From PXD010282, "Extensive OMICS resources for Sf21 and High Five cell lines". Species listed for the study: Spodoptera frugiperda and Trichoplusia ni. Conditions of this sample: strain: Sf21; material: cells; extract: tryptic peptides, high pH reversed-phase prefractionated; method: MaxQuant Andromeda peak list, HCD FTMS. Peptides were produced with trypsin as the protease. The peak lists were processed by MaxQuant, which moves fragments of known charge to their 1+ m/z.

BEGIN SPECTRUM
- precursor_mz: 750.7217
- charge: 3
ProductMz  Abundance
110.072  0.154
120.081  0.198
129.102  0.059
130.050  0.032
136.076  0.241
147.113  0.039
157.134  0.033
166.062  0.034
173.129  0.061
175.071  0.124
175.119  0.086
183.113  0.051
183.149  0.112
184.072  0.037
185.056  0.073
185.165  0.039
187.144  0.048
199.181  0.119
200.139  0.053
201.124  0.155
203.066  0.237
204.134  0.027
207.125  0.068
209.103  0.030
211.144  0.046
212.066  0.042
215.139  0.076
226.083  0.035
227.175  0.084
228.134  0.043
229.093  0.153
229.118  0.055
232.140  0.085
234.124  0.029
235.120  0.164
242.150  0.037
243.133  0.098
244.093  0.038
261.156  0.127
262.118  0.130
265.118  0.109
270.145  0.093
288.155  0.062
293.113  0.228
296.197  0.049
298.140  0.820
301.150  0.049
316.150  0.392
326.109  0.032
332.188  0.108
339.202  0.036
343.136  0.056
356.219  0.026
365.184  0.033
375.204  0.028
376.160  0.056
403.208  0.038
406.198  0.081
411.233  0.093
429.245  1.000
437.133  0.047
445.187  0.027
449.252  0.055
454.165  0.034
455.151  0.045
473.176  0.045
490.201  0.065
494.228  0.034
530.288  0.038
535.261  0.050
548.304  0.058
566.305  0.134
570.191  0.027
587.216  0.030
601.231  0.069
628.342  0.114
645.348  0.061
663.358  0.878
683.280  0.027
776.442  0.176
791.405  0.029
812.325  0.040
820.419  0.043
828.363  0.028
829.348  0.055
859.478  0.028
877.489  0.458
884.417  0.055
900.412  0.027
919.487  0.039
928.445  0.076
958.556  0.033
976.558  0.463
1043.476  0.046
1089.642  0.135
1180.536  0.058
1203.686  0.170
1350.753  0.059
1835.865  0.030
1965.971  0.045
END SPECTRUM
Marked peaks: 147.113 = y1, 204.134 = y2, 261.156 = y3, 429.245 = y5, 566.305 = y6, 663.358 = y7, 776.442 = y8, 877.489 = y9, 976.558 = y10, 1089.642 = y11, 1203.686 = y12, 1350.753 = y13, 203.066 = b2, 316.150 = b3, 900.412 = b8, 129.102 = y1-H2O, 859.478 = y9-H2O, 958.556 = y10-H2O, 185.056 = b2-H2O, 298.140 = b3-H2O, 175.071 = a2, 288.155 = a3, 173.129 = internal SL-CO, 183.113 = internal SL-H2O, 183.149 = internal LP-CO, 187.144 = internal TL-CO, 199.181 = internal LL-CO, 200.139 = internal NI-CO, 201.124 = internal SL, 207.125 = internal PH-CO, 211.144 = internal LP, 215.139 = internal TL, 226.083 = internal EN-H2O, 227.175 = internal LL, 228.134 = internal NI, 229.093 = internal NN, 234.124 = internal NF-CO, 235.120 = internal PH, 243.133 = internal LE, 244.093 = internal EN, 262.118 = internal NF, 343.136 = internal NNN, 356.219 = internal LLE, 375.204 = internal FNI, 376.160 = internal NNF, 403.208 = internal PHPA, 449.252 = internal TLPH, 490.201 = internal NNNF, 110.072 = imm(H), 120.081 = imm(F)
Peptide: DSLLENNNFNIVTLPHPAGGK
Match probability: 99%
Modified residues: none | Molecular formula: C99H156N28O32 | Calculated mass: 2249.1440 Da | Explained intensity: 73% | Observed mass: 2249.143 Da